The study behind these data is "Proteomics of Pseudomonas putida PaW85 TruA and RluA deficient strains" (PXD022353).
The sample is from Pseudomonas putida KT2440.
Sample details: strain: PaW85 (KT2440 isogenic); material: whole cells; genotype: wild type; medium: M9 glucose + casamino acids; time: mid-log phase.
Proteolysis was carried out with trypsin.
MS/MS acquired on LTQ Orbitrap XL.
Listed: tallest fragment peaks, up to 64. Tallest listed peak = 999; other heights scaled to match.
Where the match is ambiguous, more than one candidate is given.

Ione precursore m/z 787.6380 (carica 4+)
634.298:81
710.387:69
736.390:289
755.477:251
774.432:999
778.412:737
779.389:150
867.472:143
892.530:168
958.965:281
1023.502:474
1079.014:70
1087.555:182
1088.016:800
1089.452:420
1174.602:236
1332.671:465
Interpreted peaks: b5 = 634.298 | y6 = 755.477 | y14^2+ = 774.432 | y15^2+ = 867.472 | y7 = 892.530 | b9 = 1089.452
Matches: {"YGYIHPEDNPNNWGADVVVDHPLELRK": "toss-up"}
Measured neutral mass: 3146.523 Da